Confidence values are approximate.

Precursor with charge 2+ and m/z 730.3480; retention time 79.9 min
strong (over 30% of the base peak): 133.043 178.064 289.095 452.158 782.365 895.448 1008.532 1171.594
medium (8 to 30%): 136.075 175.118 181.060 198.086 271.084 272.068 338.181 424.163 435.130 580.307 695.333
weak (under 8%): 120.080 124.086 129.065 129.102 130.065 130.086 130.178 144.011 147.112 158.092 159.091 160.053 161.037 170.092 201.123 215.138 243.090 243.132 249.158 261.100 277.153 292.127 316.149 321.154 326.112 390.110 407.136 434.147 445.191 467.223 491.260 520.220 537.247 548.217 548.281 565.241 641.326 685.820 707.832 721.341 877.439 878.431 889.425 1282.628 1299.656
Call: C[Carbamidomethyl]QYILSDLEYR
Chance of being right: 0.99
Alternative assignments: none close
Mods: carbamidomethylation on C1 | Chemical formula: C64H98N16O21S | Theoretical neutral mass: 1458.6813 Da | Explained intensity: 80% | Bonds covered: 10 of 10 | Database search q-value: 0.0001 | Neutral mass: 1458.681 Da | Residues whose order the peaks leave open: none
Explained peaks: 175.12: y1 | 338.18: y2 | 467.22: y3 | 580.31: y4 | 695.33: y5 | 782.37: y6 | 895.45: y7 | 1008.53: y8 | 1171.59: y9 | 1299.66: y10 | 289.10: b2 | 452.16: b3 | 565.24: b4 | 158.09: y1-NH3 | 321.15: y2-NH3 | 877.44: y7-H2O | 1282.63: y10-NH3 | 641.33: y10-H2O++ | 271.08: b2-H2O | 272.07: b2-NH3 | 434.15: b3-H2O | 435.13: b3-NH3 | 548.22: b4-NH3 | 133.04: a1 | 261.10: a2 | 424.16: a3 | 537.25: a4 | 721.34: parent-H2O++ | 201.12: int(LS) | 215.14: int(LE-CO) | 243.13: int(LE) | 249.16: int(YI-CO) | 277.15: int(YI) | 292.13: int(QY) | 316.15: int(LSD) | 445.19: int(SDLE) | 136.08: imm Y

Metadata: The sample comes from Mus musculus. Sample details: strain: C57BL/6J; material: quadriceps muscle; extract: multiplexed kinase inhibitor bead enrichment. Proteolysis was carried out with trypsin. Tandem mass spectra were obtained on Q Exactive HF by means of HCD fragmentation.